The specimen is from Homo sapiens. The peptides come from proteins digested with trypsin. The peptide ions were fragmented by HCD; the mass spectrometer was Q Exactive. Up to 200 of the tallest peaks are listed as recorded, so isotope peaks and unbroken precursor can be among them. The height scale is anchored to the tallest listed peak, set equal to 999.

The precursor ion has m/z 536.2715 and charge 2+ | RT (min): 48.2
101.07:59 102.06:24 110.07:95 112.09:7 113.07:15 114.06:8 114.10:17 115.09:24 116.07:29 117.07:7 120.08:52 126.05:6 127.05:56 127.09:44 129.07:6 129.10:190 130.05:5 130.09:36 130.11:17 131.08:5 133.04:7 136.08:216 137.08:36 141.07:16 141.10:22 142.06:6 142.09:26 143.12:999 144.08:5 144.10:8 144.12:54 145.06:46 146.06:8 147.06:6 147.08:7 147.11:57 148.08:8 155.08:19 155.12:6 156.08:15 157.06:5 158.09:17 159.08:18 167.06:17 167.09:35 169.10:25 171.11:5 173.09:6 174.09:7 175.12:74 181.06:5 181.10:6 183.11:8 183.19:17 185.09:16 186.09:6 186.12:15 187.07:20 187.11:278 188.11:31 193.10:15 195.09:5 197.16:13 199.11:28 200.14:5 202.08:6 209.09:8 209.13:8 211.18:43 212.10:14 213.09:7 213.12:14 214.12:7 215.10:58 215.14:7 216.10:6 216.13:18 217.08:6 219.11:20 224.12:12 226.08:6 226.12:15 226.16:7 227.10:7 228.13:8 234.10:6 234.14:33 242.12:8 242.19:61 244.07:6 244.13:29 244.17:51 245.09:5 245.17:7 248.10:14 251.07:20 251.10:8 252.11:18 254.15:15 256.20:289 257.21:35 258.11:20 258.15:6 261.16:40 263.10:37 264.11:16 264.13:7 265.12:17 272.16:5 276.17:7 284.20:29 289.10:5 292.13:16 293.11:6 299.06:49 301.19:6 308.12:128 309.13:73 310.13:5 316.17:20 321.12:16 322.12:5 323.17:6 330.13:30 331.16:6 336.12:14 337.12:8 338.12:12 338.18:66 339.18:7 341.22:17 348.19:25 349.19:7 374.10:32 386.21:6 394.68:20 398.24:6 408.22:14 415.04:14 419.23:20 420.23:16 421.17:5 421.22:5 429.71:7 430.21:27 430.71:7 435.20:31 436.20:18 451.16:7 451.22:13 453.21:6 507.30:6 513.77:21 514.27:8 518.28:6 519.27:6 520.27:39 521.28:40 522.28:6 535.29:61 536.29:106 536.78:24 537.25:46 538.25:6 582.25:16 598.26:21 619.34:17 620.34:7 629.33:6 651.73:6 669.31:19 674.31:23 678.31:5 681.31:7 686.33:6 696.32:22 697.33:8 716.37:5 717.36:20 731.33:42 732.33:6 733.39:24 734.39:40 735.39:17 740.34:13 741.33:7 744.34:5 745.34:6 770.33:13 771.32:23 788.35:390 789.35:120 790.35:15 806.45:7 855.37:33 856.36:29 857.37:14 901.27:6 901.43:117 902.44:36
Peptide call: [Carbamidomethyl]-IIGGHTC[Carbamidomethyl]TR - moderate, 80%
Observed mass: 1070.528 Da
Annotated peaks: 143.12 [a1]; 788.35 [y7]; 256.20 [a2]; 789.35 [y7+i]; 901.43 [y8]; 110.07 [imm H]; 175.12 [y1]; 144.12 [a1+i]; 731.33 [y6]; 902.44 [y8+i]; 167.09 [internal-GH-CO]; 257.21 [a2+i]; 284.20 [b2]; 674.31 [y5]; 771.32 [y7-NH3]; 394.68 [y7(2+)]; 252.11 [internal-GGH]; 158.09 [y1-NH3]; 341.22 [b3]; 790.35 [y7+2i]; 770.33 [y7-H2O]; 451.22 [y8(2+)]; 228.13 [internal-IGG]; 276.17 [y2]; 112.09 [imm R-NH3]; 133.04 [imm C(cam)]; 732.33 [y6+i]; 398.24 [b4]; 171.11 [b1]; 195.09 [internal-GH]